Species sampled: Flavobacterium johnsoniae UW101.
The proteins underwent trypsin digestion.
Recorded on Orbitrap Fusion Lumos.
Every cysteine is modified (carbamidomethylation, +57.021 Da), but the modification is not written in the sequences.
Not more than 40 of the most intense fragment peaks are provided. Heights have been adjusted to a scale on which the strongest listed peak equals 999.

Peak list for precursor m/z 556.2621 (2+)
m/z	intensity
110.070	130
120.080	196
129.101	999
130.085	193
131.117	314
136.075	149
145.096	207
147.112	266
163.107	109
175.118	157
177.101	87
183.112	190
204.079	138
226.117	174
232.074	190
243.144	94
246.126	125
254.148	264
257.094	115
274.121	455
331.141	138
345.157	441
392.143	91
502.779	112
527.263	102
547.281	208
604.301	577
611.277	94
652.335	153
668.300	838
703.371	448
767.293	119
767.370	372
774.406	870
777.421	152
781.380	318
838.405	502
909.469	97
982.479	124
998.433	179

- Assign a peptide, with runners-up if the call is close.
  ICAVGTTSM(+15.99)R
Reliability: 99%

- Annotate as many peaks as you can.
  y1 175.118, y5 611.277, y6 668.300, y7 767.370, y8 838.405, y9 998.433, b2 274.121, b3 345.157, y5-CH4SO 547.281, y6-CH4SO 604.301, y7-CH4SO 703.371, y8-CH4SO 774.406, a2 246.126, int CAV 331.141